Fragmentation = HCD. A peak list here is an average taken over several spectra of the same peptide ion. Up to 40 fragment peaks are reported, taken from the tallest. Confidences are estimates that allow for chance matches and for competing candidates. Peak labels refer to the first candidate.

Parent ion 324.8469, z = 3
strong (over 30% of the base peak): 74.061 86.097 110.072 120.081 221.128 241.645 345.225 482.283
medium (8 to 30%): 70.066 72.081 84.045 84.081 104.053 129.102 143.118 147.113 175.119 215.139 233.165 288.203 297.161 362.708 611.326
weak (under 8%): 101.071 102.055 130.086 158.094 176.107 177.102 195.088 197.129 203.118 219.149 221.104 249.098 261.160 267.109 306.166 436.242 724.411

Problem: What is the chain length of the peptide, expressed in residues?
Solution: A total of 8 residues.

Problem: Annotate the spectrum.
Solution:
m/z 74.061: a1
m/z 84.045: immonium E-H2O
m/z 86.097: immonium L/I
m/z 102.055: immonium E
m/z 110.072: immonium H
m/z 120.081: immonium F
m/z 158.094: y1-NH3
m/z 175.119: y1
m/z 195.088: HG internal
m/z 221.128: a2
m/z 233.165: FL-CO internal
m/z 241.645: y4++
m/z 249.098: EH-H2O internal
m/z 261.160: FL internal
m/z 267.109: EH internal
m/z 288.203: y2
m/z 297.161: y5-H2O++
m/z 306.166: y5++
m/z 345.225: y3
m/z 362.708: y6++
m/z 436.242: y7++
m/z 482.283: y4
m/z 611.326: y5
m/z 724.411: y6

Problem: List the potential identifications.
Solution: TFLEHGIR, 0.99

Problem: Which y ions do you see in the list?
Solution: y1, y2, y3, y4, y5, y6 and y7.